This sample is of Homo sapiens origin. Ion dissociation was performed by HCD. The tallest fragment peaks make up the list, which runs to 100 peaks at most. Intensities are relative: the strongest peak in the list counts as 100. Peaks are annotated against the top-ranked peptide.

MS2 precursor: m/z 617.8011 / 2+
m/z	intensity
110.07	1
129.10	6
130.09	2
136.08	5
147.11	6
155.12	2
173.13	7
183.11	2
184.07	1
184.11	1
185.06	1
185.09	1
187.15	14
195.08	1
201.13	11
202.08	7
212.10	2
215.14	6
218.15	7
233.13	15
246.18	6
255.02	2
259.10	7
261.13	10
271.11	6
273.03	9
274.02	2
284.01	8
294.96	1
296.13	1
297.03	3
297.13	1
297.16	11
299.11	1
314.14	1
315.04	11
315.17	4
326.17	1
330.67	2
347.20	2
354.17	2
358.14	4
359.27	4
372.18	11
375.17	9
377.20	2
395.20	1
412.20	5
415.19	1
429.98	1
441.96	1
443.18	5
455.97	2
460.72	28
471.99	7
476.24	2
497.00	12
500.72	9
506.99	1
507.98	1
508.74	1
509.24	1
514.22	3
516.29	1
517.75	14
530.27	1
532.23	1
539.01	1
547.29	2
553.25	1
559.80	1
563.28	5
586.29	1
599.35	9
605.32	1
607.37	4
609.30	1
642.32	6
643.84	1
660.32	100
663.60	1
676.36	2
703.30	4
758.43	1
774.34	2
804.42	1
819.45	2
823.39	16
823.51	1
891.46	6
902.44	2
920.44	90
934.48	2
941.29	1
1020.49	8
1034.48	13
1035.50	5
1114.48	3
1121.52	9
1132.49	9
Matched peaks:
  147.11 y1 +K
  218.15 y2 +A
  347.20 y3 +E
  476.24 y4 +E
  563.28 y5 +S
  660.32 y6 +P
  330.67 y6^2
  823.39 y7 +Y
  412.20 y7^2
  920.44 y8 +P
  460.72 y8^2
  1034.48 y9 +N
  517.75 y9^2
  1121.52 y10 +S
  201.13 b2 +LS
  315.17 b3 +N
  129.10 y1-H2O
  130.09 y1-NH3
  642.32 y6-H2O
  902.44 y8-H2O
  508.74 y9-H2O^2
  183.11 b2-H2O
  297.16 b3-H2O
  395.20 b4-NH3
  173.13 a2
  184.07 SN-H2O internal
  184.11 NP-CO internal
  185.09 PS internal
  202.08 SN internal
  212.10 NP internal
  233.13 PY-CO internal
  259.10 EE internal
  261.13 PY internal
  296.13 PSE-H2O internal
  314.14 PSE internal
  375.17 NPY internal
  443.18 PSEE internal
  514.22 PSEEA internal
  703.30 PYPSEE internal
  136.08 Y immonium
  509.24 y9-H2O^2 isotope
Possible sequences:
1. LSNPYPSEEAK (near certain)
Mods: none
Calculated monoisotopic mass: 1233.5877 Da
Explained intensity: 67%
Bonds covered: 10 of 10
Precursor neutral mass: 1233.588 Da
Residues the ladder does not order: none